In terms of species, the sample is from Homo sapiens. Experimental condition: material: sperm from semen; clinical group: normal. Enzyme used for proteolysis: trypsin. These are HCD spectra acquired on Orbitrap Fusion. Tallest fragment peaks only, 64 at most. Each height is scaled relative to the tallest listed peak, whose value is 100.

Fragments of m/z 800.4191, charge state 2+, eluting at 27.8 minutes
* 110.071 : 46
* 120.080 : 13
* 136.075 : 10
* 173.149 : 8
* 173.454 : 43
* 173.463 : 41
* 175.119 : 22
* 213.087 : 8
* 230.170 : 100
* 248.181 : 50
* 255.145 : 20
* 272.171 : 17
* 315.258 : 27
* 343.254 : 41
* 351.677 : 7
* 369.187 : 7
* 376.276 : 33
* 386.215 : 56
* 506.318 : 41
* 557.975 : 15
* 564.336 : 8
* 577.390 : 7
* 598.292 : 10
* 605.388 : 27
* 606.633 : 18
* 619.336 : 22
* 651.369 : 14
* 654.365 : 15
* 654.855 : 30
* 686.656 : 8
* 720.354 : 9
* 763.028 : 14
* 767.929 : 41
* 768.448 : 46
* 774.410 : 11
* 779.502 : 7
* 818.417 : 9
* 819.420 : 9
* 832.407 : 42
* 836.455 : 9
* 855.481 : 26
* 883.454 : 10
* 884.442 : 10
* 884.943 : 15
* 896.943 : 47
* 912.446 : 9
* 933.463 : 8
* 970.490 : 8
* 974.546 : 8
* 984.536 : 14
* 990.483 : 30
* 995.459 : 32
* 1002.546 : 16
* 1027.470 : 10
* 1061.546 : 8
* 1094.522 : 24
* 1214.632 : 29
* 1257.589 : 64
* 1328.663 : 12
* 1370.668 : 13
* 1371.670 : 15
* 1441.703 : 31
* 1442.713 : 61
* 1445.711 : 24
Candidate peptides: {"(tmt)-IYVYSFPDNPR": 0.99}
Calculated monoisotopic mass: 1598.8296 Da
Precursor error: -3.7 ppm
Matched intensity: 45%
Protein match: WD repeat domain phosphoinositide-interacting protein 4 (WDR45, Q9Y484)
Protein's organism: Homo sapiens
Interpreted peaks:
175.119: y1 +R
272.171: y2 +P
386.215: y3 +N
598.292: y5 +PD
995.459: y8 +YSF
1094.522: y9 +V
1257.589: y10 +Y
343.254: b1 +(tmt)-I
506.318: b2 +Y
605.388: b3 +V
768.448: b4 +Y
855.481: b5 +S
1002.546: b6 +F
1214.632: b8 +PD
1328.663: b9 +N
255.145: y2-NH3
369.187: y3-NH3
984.536: b6-H2O
315.258: a1
577.390: a3
213.087: internal PD
120.080: imm. F
136.075: imm. Y
230.170: tag ion